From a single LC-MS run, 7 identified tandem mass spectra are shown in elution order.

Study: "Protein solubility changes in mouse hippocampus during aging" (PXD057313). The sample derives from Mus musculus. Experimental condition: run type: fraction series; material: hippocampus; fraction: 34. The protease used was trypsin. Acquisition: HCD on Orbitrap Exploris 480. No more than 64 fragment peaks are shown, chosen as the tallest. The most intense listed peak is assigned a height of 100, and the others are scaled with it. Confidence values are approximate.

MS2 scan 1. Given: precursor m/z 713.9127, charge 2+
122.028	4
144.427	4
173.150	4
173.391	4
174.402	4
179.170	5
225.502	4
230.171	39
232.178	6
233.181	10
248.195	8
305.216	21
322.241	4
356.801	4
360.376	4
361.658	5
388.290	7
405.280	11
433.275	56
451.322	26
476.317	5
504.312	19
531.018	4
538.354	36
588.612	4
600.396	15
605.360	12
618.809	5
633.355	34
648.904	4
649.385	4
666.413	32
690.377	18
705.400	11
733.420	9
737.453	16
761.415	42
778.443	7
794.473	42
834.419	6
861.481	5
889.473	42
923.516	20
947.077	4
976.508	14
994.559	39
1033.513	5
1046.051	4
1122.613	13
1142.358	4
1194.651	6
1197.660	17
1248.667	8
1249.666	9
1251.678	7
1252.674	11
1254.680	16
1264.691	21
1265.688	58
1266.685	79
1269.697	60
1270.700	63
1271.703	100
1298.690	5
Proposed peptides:
1) [TMTpro]-QAEGAQSK[TMTpro] (confidence 99%)
Organism: Mus musculus | Measured neutral mass: 1425.811 Da | Order not fixed by the main ion series: none
Peak assignments:
122.028	4	?
144.427	4	?
173.150	4	?
173.391	4	?
174.402	4	?
179.170	5	?
225.502	4	?
230.171	39	?
232.178	6	?
233.181	10	?
248.195	8	?
305.216	21	intact tag
322.241	4	?
356.801	4	?
360.376	4	?
361.658	5	?
388.290	7	?
405.280	11	a1
433.275	56	b1
451.322	26	y1
476.317	5	a2
504.312	19	b2
531.018	4	?
538.354	36	y2
588.612	4	?
600.396	15	?
605.360	12	a3
618.809	5	?
633.355	34	b3
648.904	4	?
649.385	4	y3-NH3
666.413	32	y3
690.377	18	b4
705.400	11	precursor-NH3++
733.420	9	a5
737.453	16	y4
761.415	42	b5
778.443	7	?
794.473	42	y5
834.419	6	?
861.481	5	a6
889.473	42	b6
923.516	20	y6
947.077	4	?
976.508	14	b7
994.559	39	y7
1033.513	5	?
1046.051	4	?
1122.613	13	?
1142.358	4	?
1194.651	6	?
1197.660	17	?
1248.667	8	?
1249.666	9	?
1251.678	7	?
1252.674	11	?
1254.680	16	?
1264.691	21	?
1265.688	58	?
1266.685	79	?
1269.697	60	?
1270.700	63	?
1271.703	100	?
1298.690	5	?

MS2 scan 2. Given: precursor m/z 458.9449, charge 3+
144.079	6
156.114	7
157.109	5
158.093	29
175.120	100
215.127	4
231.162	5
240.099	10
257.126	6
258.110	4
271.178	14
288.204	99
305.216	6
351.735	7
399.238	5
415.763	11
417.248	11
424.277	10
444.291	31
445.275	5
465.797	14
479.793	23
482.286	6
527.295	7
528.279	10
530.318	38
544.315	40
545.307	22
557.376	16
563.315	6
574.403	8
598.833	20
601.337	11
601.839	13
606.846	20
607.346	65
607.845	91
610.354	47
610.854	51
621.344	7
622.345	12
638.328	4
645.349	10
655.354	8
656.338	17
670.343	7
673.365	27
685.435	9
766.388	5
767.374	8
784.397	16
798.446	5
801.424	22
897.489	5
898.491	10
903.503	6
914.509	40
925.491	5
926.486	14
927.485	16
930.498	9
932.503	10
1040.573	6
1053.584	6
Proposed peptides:
1) [TMTpro]-RLQQQELR (confidence 99%)
Organism: Mus musculus | Measured neutral mass: 1373.813 Da | Order not fixed by the main ion series: none
Peak assignments:
144.079	6	?
156.114	7	?
157.109	5	y1-H2O
158.093	29	y1-NH3
175.120	100	y1
215.127	4	?
231.162	5	b1++
240.099	10	int(QE-H2O)
257.126	6	int(QQ)
258.110	4	int(QE)
271.178	14	y2-NH3
288.204	99	y2
305.216	6	intact tag
351.735	7	b3++
399.238	5	y3-H2O
415.763	11	b4++
417.248	11	y3
424.277	10	?
444.291	31	?
445.275	5	?
465.797	14	?
479.793	23	b5++
482.286	6	?
527.295	7	y4-H2O
528.279	10	y4-NH3
530.318	38	?
544.315	40	b6++
545.307	22	y4
557.376	16	b2-NH3
563.315	6	?
574.403	8	b2
598.833	20	?
601.337	11	?
601.839	13	?
606.846	20	?
607.346	65	?
607.845	91	?
610.354	47	?
610.854	51	?
621.344	7	?
622.345	12	?
638.328	4	?
645.349	10	?
655.354	8	y5-H2O
656.338	17	y5-NH3
670.343	7	?
673.365	27	y5
685.435	9	b3-NH3
766.388	5	?
767.374	8	?
784.397	16	y6-NH3
798.446	5	?
801.424	22	y6
897.489	5	y7-NH3
898.491	10	?
903.503	6	?
914.509	40	y7
925.491	5	?
926.486	14	?
927.485	16	?
930.498	9	?
932.503	10	?
1040.573	6	?
1053.584	6	?

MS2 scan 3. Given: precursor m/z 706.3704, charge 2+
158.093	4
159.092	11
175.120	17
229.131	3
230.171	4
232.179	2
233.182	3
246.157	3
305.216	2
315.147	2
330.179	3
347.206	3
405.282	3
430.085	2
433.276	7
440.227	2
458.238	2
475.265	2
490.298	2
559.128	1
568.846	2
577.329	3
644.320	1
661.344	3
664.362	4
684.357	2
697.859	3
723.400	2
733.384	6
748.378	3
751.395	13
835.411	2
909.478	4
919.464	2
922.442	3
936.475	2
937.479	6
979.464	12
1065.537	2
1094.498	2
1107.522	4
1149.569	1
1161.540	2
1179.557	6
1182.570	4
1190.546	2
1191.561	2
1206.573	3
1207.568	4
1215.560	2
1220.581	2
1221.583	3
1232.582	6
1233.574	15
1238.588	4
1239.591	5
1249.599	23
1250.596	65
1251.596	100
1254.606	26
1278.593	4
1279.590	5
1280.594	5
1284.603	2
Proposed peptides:
1) [TMTpro]-QGSSSWQTAR (confidence 99%)
Organism: Mus musculus | Measured neutral mass: 1410.726 Da | Order not fixed by the main ion series: none
Peak assignments:
158.093	4	y1-NH3
159.092	11	immonium W
175.120	17	y1
229.131	3	y2-NH3
230.171	4	?
232.179	2	?
233.182	3	?
246.157	3	y2
305.216	2	intact tag
315.147	2	?
330.179	3	y3-NH3
347.206	3	y3
405.282	3	a1
430.085	2	?
433.276	7	b1
440.227	2	?
458.238	2	y4-NH3
475.265	2	y4
490.298	2	b2
559.128	1	?
568.846	2	?
577.329	3	b3
644.320	1	y5-NH3
661.344	3	y5
664.362	4	b4
684.357	2	?
697.859	3	precursor-NH3++
723.400	2	a5
733.384	6	b5-H2O
748.378	3	y6
751.395	13	b5
835.411	2	y7
909.478	4	a6
919.464	2	b6-H2O
922.442	3	y8
936.475	2	?
937.479	6	b6
979.464	12	y9
1065.537	2	b7
1094.498	2	?
1107.522	4	?
1149.569	1	?
1161.540	2	?
1179.557	6	?
1182.570	4	?
1190.546	2	?
1191.561	2	?
1206.573	3	?
1207.568	4	?
1215.560	2	?
1220.581	2	?
1221.583	3	?
1232.582	6	?
1233.574	15	?
1238.588	4	?
1239.591	5	?
1249.599	23	?
1250.596	65	?
1251.596	100	?
1254.606	26	?
1278.593	4	?
1279.590	5	?
1280.594	5	?
1284.603	2	?

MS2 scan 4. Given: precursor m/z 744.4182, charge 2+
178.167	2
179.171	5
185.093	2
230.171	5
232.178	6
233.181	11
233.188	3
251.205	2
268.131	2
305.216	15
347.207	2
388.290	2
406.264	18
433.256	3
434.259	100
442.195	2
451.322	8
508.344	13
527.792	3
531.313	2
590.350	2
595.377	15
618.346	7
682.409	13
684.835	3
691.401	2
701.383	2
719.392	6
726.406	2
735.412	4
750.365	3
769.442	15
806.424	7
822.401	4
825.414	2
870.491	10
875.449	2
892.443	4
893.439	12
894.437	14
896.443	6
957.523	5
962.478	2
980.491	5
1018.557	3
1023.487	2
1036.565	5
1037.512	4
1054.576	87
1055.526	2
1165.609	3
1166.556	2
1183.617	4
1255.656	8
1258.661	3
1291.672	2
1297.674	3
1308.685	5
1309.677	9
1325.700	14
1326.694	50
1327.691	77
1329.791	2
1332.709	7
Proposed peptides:
1) [TMTpro]-EPSTSSSGK[TMTpro] (confidence 99%)
Organism: Mus musculus | Measured neutral mass: 1486.822 Da | Order not fixed by the main ion series: none
Peak assignments:
178.167	2	?
179.171	5	?
185.093	2	int(PS)
230.171	5	?
232.178	6	?
233.181	11	?
233.188	3	?
251.205	2	?
268.131	2	?
305.216	15	intact tag
347.207	2	?
388.290	2	?
406.264	18	a1
433.256	3	?
434.259	100	b1
442.195	2	?
451.322	8	y1
508.344	13	y2
527.792	3	y8++
531.313	2	b2
590.350	2	a3
595.377	15	y3
618.346	7	b3
682.409	13	y4
684.835	3	?
691.401	2	a4
701.383	2	b4-H2O
719.392	6	b4
726.406	2	?
735.412	4	precursor-H2O++
750.365	3	?
769.442	15	y5
806.424	7	b5
822.401	4	?
825.414	2	?
870.491	10	y6
875.449	2	b6-H2O
892.443	4	?
893.439	12	?
894.437	14	?
896.443	6	?
957.523	5	y7
962.478	2	b7-H2O
980.491	5	b7
1018.557	3	?
1023.487	2	?
1036.565	5	y8-H2O
1037.512	4	b8
1054.576	87	y8
1055.526	2	?
1165.609	3	?
1166.556	2	?
1183.617	4	?
1255.656	8	?
1258.661	3	?
1291.672	2	?
1297.674	3	?
1308.685	5	?
1309.677	9	?
1325.700	14	?
1326.694	50	?
1327.691	77	?
1329.791	2	?
1332.709	7	?

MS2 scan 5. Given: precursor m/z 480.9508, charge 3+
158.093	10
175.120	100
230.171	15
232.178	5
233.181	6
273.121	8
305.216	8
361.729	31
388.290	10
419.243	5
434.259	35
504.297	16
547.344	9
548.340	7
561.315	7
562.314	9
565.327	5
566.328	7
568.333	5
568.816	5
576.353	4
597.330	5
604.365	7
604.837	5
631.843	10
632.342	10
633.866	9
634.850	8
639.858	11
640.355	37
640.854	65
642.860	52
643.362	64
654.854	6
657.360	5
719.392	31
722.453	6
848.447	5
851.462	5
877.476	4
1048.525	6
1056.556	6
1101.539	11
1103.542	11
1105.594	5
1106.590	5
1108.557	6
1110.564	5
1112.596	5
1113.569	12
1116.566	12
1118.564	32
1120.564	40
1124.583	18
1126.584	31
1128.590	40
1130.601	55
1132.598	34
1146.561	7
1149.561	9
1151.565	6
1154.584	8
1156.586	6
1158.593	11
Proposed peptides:
1) [TMTpro]-EIGDK[TMTpro]DR (confidence 99%)
Measured neutral mass: 1439.831 Da | Order not fixed by the main ion series: none
Peak assignments:
158.093	10	y1-NH3
175.120	100	y1
230.171	15	?
232.178	5	?
233.181	6	?
273.121	8	y2-NH3
305.216	8	intact tag
361.729	31	y3++
388.290	10	?
419.243	5	y4++
434.259	35	b1
504.297	16	y6++
547.344	9	b2
548.340	7	?
561.315	7	?
562.314	9	?
565.327	5	?
566.328	7	?
568.333	5	?
568.816	5	?
576.353	4	b5++
597.330	5	?
604.365	7	b3
604.837	5	?
631.843	10	?
632.342	10	?
633.866	9	b6++
634.850	8	?
639.858	11	?
640.355	37	?
640.854	65	?
642.860	52	?
643.362	64	?
654.854	6	?
657.360	5	?
719.392	31	b4
722.453	6	y3
848.447	5	?
851.462	5	?
877.476	4	y5-NH3
1048.525	6	?
1056.556	6	?
1101.539	11	?
1103.542	11	?
1105.594	5	?
1106.590	5	?
1108.557	6	?
1110.564	5	?
1112.596	5	?
1113.569	12	?
1116.566	12	?
1118.564	32	?
1120.564	40	?
1124.583	18	?
1126.584	31	?
1128.590	40	?
1130.601	55	?
1132.598	34	?
1146.561	7	?
1149.561	9	?
1151.565	6	?
1154.584	8	?
1156.586	6	?
1158.593	11	?

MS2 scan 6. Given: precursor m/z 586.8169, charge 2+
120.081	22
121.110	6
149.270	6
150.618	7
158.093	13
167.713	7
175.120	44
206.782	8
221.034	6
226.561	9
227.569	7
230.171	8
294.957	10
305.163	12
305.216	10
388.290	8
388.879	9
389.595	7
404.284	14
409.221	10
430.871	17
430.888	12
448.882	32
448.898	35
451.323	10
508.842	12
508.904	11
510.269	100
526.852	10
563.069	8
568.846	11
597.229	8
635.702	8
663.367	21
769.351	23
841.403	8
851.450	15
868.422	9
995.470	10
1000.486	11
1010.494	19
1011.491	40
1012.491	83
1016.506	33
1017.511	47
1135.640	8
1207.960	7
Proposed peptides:
1) [TMTpro]-VSGDTSFR (confidence 98%)
Organism: Mus musculus | Measured neutral mass: 1171.619 Da | Order not fixed by the main ion series: S2-D4
Peak assignments:
120.081	22	immonium F
121.110	6	?
149.270	6	?
150.618	7	?
158.093	13	y1-NH3
167.713	7	?
175.120	44	y1
206.782	8	?
221.034	6	?
226.561	9	?
227.569	7	?
230.171	8	?
294.957	10	?
305.163	12	y2-NH3
305.216	10	intact tag
388.290	8	?
388.879	9	?
389.595	7	?
404.284	14	b1
409.221	10	y3
430.871	17	?
430.888	12	?
448.882	32	?
448.898	35	?
451.323	10	?
508.842	12	?
508.904	11	?
510.269	100	y4
526.852	10	?
563.069	8	?
568.846	11	?
597.229	8	?
635.702	8	?
663.367	21	b4
769.351	23	y7
841.403	8	?
851.450	15	b6
868.422	9	?
995.470	10	?
1000.486	11	?
1010.494	19	?
1011.491	40	?
1012.491	83	?
1016.506	33	?
1017.511	47	?
1135.640	8	?
1207.960	7	?

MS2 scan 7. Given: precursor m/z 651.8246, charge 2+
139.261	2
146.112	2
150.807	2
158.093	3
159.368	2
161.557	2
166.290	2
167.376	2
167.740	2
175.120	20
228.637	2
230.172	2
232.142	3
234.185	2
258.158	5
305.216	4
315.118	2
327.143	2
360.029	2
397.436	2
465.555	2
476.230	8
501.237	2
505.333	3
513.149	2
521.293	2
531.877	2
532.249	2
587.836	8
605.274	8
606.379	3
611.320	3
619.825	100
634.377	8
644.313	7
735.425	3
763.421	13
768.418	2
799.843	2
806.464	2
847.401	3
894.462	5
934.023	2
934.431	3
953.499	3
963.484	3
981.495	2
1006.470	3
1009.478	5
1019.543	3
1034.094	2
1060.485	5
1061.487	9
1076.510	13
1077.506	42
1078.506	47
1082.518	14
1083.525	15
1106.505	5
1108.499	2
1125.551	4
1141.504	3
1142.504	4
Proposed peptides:
1) [TMTpro]-SLEEMSM[Oxidation]R (confidence 90%)
Organism: Mus musculus | Measured neutral mass: 1301.635 Da | Order not fixed by the main ion series: S1-L2
Peak assignments:
139.261	2	?
146.112	2	?
150.807	2	?
158.093	3	y1-NH3
159.368	2	?
161.557	2	?
166.290	2	?
167.376	2	?
167.740	2	?
175.120	20	y1
228.637	2	?
230.172	2	?
232.142	3	?
234.185	2	?
258.158	5	y2-CH4SO
305.216	4	intact tag
315.118	2	?
327.143	2	?
360.029	2	?
397.436	2	?
465.555	2	?
476.230	8	y4-CH4SO
501.237	2	?
505.333	3	b2
513.149	2	?
521.293	2	?
531.877	2	?
532.249	2	?
587.836	8	?
605.274	8	y5-CH4SO
606.379	3	a3
611.320	3	?
619.825	100	precursor-CH4SO++
634.377	8	b3
644.313	7	?
735.425	3	a4
763.421	13	b4
768.418	2	?
799.843	2	?
806.464	2	?
847.401	3	y7-CH4SO
894.462	5	b5
934.023	2	?
934.431	3	?
953.499	3	a6
963.484	3	b6-H2O
981.495	2	b6
1006.470	3	?
1009.478	5	?
1019.543	3	?
1034.094	2	?
1060.485	5	?
1061.487	9	?
1076.510	13	?
1077.506	42	?
1078.506	47	?
1082.518	14	?
1083.525	15	?
1106.505	5	?
1108.499	2	?
1125.551	4	?
1141.504	3	?
1142.504	4	?